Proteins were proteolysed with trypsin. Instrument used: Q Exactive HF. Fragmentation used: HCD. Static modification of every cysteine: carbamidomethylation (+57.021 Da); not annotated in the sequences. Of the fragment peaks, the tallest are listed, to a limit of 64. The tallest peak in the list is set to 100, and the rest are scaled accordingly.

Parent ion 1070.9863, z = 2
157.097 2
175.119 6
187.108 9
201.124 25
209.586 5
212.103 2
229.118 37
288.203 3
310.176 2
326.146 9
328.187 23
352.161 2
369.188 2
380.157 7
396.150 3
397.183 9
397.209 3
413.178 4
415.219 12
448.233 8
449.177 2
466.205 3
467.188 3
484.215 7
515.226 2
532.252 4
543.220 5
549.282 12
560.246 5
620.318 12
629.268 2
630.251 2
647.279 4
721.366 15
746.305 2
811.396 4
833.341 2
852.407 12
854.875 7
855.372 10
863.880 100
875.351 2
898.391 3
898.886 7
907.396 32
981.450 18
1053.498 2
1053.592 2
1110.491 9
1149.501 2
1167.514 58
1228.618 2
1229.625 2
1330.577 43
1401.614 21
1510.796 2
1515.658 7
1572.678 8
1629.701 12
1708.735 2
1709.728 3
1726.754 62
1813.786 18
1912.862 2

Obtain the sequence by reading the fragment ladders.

With m/z 1070.9863 and charge 2+, the precursor has a neutral mass of 2139.958 Da.

Series: y; read from: C-terminus; start: water plus a proton (19.018):
y1 175.119: +156.101 = R
y2 288.203: +113.084 = L/I
y3 448.233: +160.030 = C(+57.02)
y4 549.282: +101.049 = T
y5 620.318: +71.036 = A
y6 721.366: +101.048 = T
y7 852.407: +131.041 = M
y8 981.450: +129.043 = E
y9 1110.491: +129.041 = E
y10 1167.514: +57.023 = G
y11 1330.577: +163.063 = Y
y12 1401.614: +71.037 = A
y13 1515.658: +114.044 = N
y14 1572.678: +57.020 = G
y15 1629.701: +57.023 = G
y16 1726.754: +97.053 = P
y17 1813.786: +87.032 = S
y18 1912.862: +99.076 = V
Gap between the last y ion and the whole peptide (MH+): 228.10 = a gap consistent with D + L/I, or E + V, or M + P, or N + N

b series, reading in from the N-terminus, initial value a proton (1.007):
b2 229.118: +228.111 = a gap consistent with D + L/I, or E + V, or M + P
b3 328.187: +99.069 = V
b4 415.219: +87.032 = S
b ion 811.396: +396.177 = a gap, not read here

Sequence with mass gaps: {228.111}VSPGGNAYGEEMTATCLR. Each L may be isoleucine.

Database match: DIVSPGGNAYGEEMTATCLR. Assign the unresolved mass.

DI weighs 228.111, for the gap of 228.111.
Its calculated mass is 2139.957 Da, and the precursor gives 2139.958.

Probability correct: 0.99
Annotated peaks: 863.880 is y16^2; 1726.754 is y16; 1167.514 is y10; 1330.577 is y11; 229.118 is b2; 907.396 is y17^2; 201.124 is a2; 328.187 is b3; 1401.614 is y12; 1813.786 is y17; 981.450 is y8; 721.366 is y6; 852.407 is y7; 620.318 is y5; 415.219 is b4; 1629.701 is y15; 549.282 is y4; 855.372 is y16-NH3^2; 1110.491 is y9; 326.146 is internal PGGN; 397.183 is internal PGGNA; 187.108 is internal VS; 448.233 is y3; 1572.678 is y14; 1515.658 is y13; 898.886 is y17-NH3^2; 854.875 is y16-H2O^2; 175.119 is y1; 560.246 is internal PGGNAY; 532.252 is y4-NH3; 811.396 is b9; 1709.728 is y16-NH3; 288.203 is y2; 898.391 is y17-H2O^2; 397.209 is b4-H2O; 212.103 is internal PGG; 1149.501 is y10-H2O; 1912.862 is y18; 310.176 is b3-H2O; 1708.735 is y16-H2O